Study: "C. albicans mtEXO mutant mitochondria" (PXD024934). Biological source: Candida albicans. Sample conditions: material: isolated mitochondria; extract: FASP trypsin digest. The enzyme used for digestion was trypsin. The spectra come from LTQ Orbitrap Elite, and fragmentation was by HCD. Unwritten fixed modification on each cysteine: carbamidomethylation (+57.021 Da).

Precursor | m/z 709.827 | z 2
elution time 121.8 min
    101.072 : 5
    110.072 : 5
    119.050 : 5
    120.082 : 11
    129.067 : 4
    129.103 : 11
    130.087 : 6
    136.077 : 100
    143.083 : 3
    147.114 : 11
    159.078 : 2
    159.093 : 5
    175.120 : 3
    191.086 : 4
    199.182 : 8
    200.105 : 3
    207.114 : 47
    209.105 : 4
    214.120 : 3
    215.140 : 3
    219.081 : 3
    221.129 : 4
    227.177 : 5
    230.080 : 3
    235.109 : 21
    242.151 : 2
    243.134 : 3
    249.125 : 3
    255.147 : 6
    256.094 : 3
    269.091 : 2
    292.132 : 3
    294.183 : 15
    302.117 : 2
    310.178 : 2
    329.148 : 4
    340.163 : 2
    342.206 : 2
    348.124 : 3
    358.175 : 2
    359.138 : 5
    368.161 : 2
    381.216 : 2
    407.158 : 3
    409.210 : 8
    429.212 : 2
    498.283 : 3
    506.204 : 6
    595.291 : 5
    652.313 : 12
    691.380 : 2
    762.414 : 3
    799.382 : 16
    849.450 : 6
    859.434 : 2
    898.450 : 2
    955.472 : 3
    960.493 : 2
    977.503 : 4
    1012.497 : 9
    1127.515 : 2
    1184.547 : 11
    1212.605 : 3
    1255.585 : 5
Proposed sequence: YAGDGGVFGWDFK 0.99
Modified residues: none
Elemental formula: C68H87N15O19
Intensity explained: 75%
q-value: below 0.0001
Protein: Dolichol-phosphate mannosyltransferase subunit 1 (DPM1, A0A1D8PEA2)
Species: Candida albicans
Observed mass: 1417.639 Da
What each peak is: 147.114 is y1, 294.183 is y2, 409.210 is y3, 595.291 is y4, 652.313 is y5, 799.382 is y6, 898.450 is y7, 955.472 is y8, 1012.497 is y9, 1127.515 is y10, 1184.547 is y11, 1255.585 is y12, 235.109 is b2, 292.132 is b3, 407.158 is b4, 129.103 is y1-H2O, 130.087 is y1-NH3, 207.114 is a2, 101.072 is internal-AG-CO, 129.067 is internal-AG, 214.120 is internal-GGV, 230.080 is internal-GDG, 302.117 is internal-WD, 329.148 is internal-DGGV, 359.138 is internal-GWD, 506.204 is internal-FGWD, 120.082 is imm F, 136.077 is imm Y, 159.093 is imm W